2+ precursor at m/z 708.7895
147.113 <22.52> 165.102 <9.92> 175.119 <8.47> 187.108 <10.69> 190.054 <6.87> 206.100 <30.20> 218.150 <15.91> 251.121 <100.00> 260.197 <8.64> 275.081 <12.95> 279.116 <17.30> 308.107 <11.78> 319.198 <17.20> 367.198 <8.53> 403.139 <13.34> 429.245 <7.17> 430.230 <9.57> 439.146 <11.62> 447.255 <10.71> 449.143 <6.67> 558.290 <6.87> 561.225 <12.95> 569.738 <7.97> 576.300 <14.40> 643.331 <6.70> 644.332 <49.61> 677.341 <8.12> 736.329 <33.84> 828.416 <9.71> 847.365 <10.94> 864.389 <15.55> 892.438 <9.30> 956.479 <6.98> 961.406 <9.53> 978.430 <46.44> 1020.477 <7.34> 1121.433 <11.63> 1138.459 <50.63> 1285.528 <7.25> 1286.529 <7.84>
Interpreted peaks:
147.113,y1
218.150,y2
251.121,a2
275.081,int C[Carbamidomethyl]N
279.116,b2
308.107,int FC[Carbamidomethyl]
319.198,y3
403.139,int C[Carbamidomethyl]NQ
429.245,y4-H2O
430.230,y4-NH3
439.146,b3
447.255,y4
558.290,y5-H2O
561.225,y9-NH3 2+
569.738,y9 2+
576.300,y5
736.329,y6
847.365,y7-NH3
864.389,y7
961.406,y8-NH3
978.430,y8
1121.433,y9-NH3
1138.459,y9
1285.528,y10
1286.529,y10 isotope
Candidate peptides: {"MFC[Carbamidomethyl]NQC[Carbamidomethyl]EQTAK": "confident, 99%"}
Share of listed intensity explained: 72%; Cleavages seen: 10 of 10; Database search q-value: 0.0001; From protein: Hydroxylamine reductase, putative (EHI_004600, A0A8U0WP49); Protein positions: 4-14; Protein's organism: Entamoeba histolytica; Observed mass: 1415.564 Da; Residues whose order the peaks leave open: none

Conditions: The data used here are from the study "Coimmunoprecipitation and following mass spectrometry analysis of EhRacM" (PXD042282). The sample was obtained from Entamoeba histolytica HM-1:IMSS. Sample details: strain: HM-1:IMSS; material: trophozoites; genotype: empty vector (pEhEx-HA mock); treatment: DSP crosslinking; medium: BIS medium; extract: anti-HA co-immunoprecipitation eluate. Enzyme used for proteolysis: trypsin. Acquisition instrument: Orbitrap Fusion Lumos.